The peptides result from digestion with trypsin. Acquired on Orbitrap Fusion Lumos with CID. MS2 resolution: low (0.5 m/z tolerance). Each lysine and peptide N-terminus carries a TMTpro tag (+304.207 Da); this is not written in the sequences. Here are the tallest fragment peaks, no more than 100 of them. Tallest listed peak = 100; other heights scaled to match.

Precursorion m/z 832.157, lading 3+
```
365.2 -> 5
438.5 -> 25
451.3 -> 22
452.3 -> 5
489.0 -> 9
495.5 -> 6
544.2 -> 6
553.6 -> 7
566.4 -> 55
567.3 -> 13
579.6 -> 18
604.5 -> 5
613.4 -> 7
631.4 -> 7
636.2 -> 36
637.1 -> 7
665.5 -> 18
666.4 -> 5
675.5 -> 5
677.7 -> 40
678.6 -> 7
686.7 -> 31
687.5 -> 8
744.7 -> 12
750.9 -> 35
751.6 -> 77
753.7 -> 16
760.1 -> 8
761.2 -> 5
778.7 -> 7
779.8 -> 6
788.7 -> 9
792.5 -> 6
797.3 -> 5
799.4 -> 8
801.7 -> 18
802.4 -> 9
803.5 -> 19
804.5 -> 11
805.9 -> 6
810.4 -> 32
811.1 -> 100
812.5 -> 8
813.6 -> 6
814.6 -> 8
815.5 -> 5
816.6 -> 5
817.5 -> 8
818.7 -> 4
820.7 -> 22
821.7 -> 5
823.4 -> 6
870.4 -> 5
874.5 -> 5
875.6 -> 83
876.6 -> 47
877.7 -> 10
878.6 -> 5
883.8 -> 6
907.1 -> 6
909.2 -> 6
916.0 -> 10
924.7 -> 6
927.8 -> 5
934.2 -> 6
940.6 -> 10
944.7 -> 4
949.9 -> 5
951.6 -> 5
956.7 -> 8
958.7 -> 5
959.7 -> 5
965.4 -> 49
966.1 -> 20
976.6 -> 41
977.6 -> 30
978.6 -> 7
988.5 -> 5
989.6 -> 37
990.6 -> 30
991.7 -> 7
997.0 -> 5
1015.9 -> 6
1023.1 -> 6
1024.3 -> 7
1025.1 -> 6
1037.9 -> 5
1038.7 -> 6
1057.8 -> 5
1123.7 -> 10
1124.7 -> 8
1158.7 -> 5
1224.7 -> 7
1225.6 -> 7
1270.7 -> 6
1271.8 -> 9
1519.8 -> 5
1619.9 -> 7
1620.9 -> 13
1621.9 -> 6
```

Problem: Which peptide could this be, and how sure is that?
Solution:
  VSIAQWPALTFTPLVDK (prob. 0.99)

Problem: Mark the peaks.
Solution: y1 = 451.3, y2 = 566.4, y3 = 665.5, y4 = 778.7, y5 = 875.6, y5^2 = 438.5, y6 = 976.6, y6^2 = 489.0, y7 = 1123.7, y8 = 1224.7, y11^2 = 753.7, b3 = 604.5, b4 = 675.5, b5 = 803.5, b6 = 989.6, b8^2 = 579.6, b9^2 = 636.2, b10^2 = 686.7, b11^2 = 760.1, b12 = 1619.9, b12^2 = 810.4, b14^2 = 916.0, b15^2 = 965.4, y11-18^2 = 744.7, b10-18^2 = 677.7, b11-18^2 = 750.9, b12-18^2 = 801.7, y1 iso1 = 452.3, y2 iso1 = 567.3, y3 iso1 = 666.4, b5 iso1 = 804.5, y5 iso1 = 876.6, y6 iso1 = 977.6, b6 iso1 = 990.6, y7 iso1 = 1124.7

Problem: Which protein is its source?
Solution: Lysine-specific demethylase 3B (KDM3B, Q7LBC6), residues 112 to 128.